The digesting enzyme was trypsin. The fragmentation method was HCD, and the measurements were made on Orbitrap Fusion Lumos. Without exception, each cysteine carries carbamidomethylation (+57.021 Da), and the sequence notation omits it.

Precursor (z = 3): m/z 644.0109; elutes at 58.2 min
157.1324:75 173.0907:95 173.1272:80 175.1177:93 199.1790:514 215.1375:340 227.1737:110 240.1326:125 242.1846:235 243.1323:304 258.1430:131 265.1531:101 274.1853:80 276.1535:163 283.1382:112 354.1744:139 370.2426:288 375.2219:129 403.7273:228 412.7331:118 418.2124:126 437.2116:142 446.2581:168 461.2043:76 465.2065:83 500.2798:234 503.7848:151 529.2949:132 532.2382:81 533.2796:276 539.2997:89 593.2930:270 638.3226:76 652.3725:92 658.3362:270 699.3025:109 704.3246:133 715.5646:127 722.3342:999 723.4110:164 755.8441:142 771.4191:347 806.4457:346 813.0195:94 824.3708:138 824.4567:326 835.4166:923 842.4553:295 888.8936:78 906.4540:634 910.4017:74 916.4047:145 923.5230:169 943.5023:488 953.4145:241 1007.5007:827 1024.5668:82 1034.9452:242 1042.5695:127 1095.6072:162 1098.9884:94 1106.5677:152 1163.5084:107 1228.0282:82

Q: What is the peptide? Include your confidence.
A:
1) LKQPANATVTAIEM(+15.99)AVEK [near certain]

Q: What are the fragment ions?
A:
- 173.0907: internal AT
- 215.1375: internal IE-28
- 242.1846: b_2
- 243.1323: internal IE
- 258.1430: y_2-18
- 276.1535: y_2
- 283.1382: internal PAN
- 354.1744: internal PANA
- 370.2426: b_3
- 375.2219: y_3
- 403.7273: b_8-18^2
- 412.7331: b_8^2
- 418.2124: y_7^2
- 446.2581: y_4
- 461.2043: internal AIEM(+15.99)
- 503.7848: b_10-18^2
- 529.2949: y_5-64
- 539.2997: b_11-18^2
- 593.2930: y_5
- 652.3725: b_6
- 658.3362: y_6-64
- 704.3246: y_6-18
- 722.3342: y_6
- 723.4110: b_7
- 771.4191: y_7-64
- 806.4457: b_8-18
- 824.4567: b_8
- 835.4166: y_7
- 842.4553: y_8-64
- 906.4540: y_8
- 923.5230: b_9
- 943.5023: y_9-64
- 1007.5007: y_9
- 1024.5668: b_10
- 1042.5695: y_10-64
- 1095.6072: b_11
- 1106.5677: y_10

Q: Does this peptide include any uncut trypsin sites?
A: 1, namely after K2.